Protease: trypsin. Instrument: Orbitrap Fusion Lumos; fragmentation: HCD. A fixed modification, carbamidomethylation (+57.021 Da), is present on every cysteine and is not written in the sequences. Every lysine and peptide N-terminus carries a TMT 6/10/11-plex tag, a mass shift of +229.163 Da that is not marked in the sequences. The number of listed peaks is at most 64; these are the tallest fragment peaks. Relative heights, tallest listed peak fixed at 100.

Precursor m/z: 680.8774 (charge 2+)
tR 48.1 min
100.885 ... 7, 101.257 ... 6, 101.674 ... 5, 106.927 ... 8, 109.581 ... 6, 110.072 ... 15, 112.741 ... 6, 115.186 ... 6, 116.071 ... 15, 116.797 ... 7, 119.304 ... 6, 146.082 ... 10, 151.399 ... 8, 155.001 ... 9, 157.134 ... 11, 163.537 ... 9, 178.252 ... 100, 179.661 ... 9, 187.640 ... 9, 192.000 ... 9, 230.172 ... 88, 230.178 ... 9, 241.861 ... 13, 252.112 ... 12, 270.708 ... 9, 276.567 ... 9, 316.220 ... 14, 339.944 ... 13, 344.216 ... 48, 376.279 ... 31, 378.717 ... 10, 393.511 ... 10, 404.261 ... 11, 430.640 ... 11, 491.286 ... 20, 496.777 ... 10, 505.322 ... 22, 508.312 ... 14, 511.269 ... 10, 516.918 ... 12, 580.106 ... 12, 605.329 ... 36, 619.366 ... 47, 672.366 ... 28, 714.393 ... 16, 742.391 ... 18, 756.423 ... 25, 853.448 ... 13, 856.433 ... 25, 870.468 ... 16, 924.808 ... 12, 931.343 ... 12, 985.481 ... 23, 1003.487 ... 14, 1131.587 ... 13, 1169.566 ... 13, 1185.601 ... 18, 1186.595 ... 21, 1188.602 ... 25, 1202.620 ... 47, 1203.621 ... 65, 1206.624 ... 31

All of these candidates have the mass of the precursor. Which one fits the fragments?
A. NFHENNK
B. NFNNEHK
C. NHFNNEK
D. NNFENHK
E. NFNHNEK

Pick E, NFNHNEK. Counting the matched b and y ions gives 5 for A, 8 for B, 7 for C, 6 for D and 12 for E.

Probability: 99%
Ions assigned:
imm H	110.072
whole tag	230.172
a1	316.220
b1	344.216
y1	376.279
y4++	378.717
b2	491.286
y2	505.322
b3	605.329
y3	619.366
parent-NH3++	672.366
a4	714.393
b4	742.391
y4	756.423
y5-NH3	853.448
b5	856.433
y5	870.468
b6	985.481